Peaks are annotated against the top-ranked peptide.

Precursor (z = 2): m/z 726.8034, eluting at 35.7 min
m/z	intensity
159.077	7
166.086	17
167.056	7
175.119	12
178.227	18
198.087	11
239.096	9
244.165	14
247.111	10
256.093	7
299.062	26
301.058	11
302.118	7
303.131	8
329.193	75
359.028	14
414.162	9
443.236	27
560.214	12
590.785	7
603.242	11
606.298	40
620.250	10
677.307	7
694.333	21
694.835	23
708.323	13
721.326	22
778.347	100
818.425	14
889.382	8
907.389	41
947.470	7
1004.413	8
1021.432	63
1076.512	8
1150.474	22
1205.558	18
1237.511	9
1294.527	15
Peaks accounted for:
mz,ion
159.08,b2
175.12,y1
198.09,b3-H2O
303.13,b4
329.19,y3
414.16,b5-H2O
443.24,y4
606.30,y5
721.33,y6
778.35,y7
889.38,y8-H2O
907.39,y8
1004.41,y9-NH3
1021.43,y9
1150.47,y10
1237.51,y11
1294.53,y12
Leading candidate: ASGSENEGDYNPGR
Certainty: very high
Runners-up: nothing close
Mods: none | Elemental formula: C57H85N19O26 | Theoretical neutral mass: 1451.5913 Da | Precursor mass error: +0.6 ppm | Backbone bonds with an ion: 11 of 13 | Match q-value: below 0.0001 | Species: Mus musculus | Residues whose order the peaks leave open: A1-S2, P12-G13

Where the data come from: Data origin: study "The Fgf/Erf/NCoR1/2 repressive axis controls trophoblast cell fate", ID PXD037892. Sample organism: Mus musculus. Sample conditions: strain: TSGFP trophoblast stem cell line; material: trophoblast stem cells; genotype: Tbl1x-3xFlag overexpression; treatment: PD0325901; dose: 3 µM; extract: anti-FLAG co-immunoprecipitation of nuclear extract, on-bead digest; method: Orbitrap Fusion Lumos. Enzyme: trypsin. The peptide ions were fragmented by HCD.